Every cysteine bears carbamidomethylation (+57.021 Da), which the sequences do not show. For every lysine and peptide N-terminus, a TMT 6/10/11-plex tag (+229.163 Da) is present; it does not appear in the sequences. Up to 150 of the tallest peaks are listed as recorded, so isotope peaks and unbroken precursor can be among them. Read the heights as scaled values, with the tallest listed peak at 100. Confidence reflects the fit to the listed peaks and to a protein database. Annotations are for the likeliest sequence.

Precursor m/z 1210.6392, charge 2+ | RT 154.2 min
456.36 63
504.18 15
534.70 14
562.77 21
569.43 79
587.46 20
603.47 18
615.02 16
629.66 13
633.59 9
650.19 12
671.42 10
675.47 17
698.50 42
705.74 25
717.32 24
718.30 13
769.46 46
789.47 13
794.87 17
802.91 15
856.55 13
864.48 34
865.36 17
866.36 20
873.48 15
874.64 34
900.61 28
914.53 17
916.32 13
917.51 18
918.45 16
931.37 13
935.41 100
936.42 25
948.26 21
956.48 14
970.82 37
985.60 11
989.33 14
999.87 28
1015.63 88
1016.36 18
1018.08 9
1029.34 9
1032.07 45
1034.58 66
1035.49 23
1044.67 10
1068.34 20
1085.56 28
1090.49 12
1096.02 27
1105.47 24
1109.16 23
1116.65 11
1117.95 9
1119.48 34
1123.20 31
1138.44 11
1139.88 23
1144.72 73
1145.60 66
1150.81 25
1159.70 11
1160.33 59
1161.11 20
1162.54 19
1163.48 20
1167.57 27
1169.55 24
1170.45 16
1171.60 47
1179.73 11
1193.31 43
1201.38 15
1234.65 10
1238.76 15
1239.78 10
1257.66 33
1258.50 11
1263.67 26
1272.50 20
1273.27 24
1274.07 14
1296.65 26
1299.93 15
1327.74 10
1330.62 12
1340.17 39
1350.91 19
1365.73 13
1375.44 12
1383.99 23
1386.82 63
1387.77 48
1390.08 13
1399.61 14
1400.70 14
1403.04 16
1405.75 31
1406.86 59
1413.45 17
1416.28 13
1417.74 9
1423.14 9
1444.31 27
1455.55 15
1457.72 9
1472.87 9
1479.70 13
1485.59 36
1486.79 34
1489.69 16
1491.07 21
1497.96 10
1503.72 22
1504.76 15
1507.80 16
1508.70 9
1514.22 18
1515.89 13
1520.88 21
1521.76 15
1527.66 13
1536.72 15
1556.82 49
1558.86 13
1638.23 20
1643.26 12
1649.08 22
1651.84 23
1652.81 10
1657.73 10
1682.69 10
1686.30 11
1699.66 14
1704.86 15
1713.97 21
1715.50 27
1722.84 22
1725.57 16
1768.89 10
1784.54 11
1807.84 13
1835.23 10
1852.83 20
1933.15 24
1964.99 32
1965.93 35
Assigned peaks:
m/z 456.36: b(2)
m/z 569.43: b(3)
m/z 603.47: y(5)
m/z 698.50: b(4)
m/z 717.32: y(6)
m/z 718.30: y(6) isotope
m/z 769.46: b(5)
m/z 864.48: y(7)
m/z 865.36: y(7) isotope
m/z 900.61: b(6)
m/z 917.51: y(8)-H2O or y(16)-H2O^2
m/z 935.41: y(8)
m/z 936.42: y(8) isotope
m/z 1015.63: b(7)
m/z 1034.58: y(9)
m/z 1035.49: y(9) isotope
m/z 1116.65: a(8)
m/z 1144.72: b(8)
m/z 1145.60: b(8) isotope
m/z 1163.48: y(10)
m/z 1257.66: b(9)
m/z 1258.50: b(9) isotope
m/z 1386.82: b(10)
m/z 1387.77: b(10) isotope
m/z 1405.75: y(12)
m/z 1503.72: y(13)-NH3
m/z 1504.76: y(13)-NH3 isotope
m/z 1520.88: y(13)
m/z 1521.76: y(13) isotope
m/z 1556.82: b(12)
m/z 1651.84: y(14)
m/z 1652.81: y(14) isotope
m/z 1704.86: y(15)-H2O
m/z 1722.84: y(15)
m/z 1964.99: y(17)
m/z 1965.93: y(17) isotope
Candidate peptides:
1) LLLEAMDELEVAFNNTNVR | 99%
Monoisotopic mass: 2419.2620 Da | Precursor mass error: +0.8 ppm | Matched intensity: 38% | Bonds covered: 13 of 18 | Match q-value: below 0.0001 | Protein match: Acetyl-CoA carboxylase 1 (ACACA, Q13085) | Protein positions: 1449-1467 | Measured neutral mass: 2419.264 Da

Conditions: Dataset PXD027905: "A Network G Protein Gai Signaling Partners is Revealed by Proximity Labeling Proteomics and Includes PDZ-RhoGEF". Material from Homo sapiens was analysed. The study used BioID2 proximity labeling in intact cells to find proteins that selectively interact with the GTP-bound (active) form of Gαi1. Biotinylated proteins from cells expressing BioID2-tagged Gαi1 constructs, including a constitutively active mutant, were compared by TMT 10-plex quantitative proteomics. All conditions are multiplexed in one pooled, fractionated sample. Reduction with DTT, chloroacetamide alkylation, trypsin digestion, C18 desalting, TMT10plex labeling, pooled, high-pH reversed-phase fractionation into 8 fractions; nano-LC C18 50 cm, Orbitrap Fusion, multinotch SPS-MS3 quantitation. Protease: trypsin. Data were collected with CID fragmentation on Orbitrap Fusion. Fragment m/z values are accurate only to about 0.5.